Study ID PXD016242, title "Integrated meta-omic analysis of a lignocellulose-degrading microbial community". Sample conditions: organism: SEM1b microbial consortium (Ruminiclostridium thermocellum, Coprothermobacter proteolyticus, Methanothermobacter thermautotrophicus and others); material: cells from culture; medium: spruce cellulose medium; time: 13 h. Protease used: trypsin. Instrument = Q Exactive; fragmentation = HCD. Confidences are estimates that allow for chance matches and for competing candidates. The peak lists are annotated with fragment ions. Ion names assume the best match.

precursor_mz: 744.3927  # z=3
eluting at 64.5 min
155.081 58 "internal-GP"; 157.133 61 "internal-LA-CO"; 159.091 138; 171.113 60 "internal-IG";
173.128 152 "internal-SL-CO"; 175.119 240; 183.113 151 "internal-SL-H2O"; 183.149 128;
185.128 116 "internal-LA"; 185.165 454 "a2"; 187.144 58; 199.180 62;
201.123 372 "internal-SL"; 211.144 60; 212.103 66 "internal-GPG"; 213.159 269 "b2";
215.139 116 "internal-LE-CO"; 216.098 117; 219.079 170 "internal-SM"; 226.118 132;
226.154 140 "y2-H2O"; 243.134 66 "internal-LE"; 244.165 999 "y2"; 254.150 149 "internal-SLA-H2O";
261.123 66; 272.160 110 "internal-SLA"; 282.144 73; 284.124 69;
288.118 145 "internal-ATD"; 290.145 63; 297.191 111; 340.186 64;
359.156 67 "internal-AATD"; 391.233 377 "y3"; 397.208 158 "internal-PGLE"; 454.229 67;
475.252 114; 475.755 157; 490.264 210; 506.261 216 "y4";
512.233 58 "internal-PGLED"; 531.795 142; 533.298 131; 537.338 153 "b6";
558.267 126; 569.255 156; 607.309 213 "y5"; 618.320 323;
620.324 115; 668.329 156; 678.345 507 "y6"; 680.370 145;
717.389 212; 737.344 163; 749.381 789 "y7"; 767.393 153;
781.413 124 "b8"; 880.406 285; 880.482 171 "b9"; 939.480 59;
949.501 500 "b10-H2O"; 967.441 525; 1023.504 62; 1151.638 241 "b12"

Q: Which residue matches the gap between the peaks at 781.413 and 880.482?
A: The gap is 99.069, which matches valine (V), residue mass 99.068.

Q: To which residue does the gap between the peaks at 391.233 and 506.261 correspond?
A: It works out to 115.028, which fits aspartate (D) (residue mass 115.027).

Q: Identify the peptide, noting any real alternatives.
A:
1. VIGPGLEDVSLALSMAATDFPK, confident, 99%

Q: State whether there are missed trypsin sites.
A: Zero.

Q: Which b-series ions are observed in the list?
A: b2, b6, b8, b9 and b12.

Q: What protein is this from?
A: Bifunctional NAD(P)H-hydrate repair enzyme (nnrE, B5Y8E3, Coprothermobacter proteolyticus), residues 283 to 304.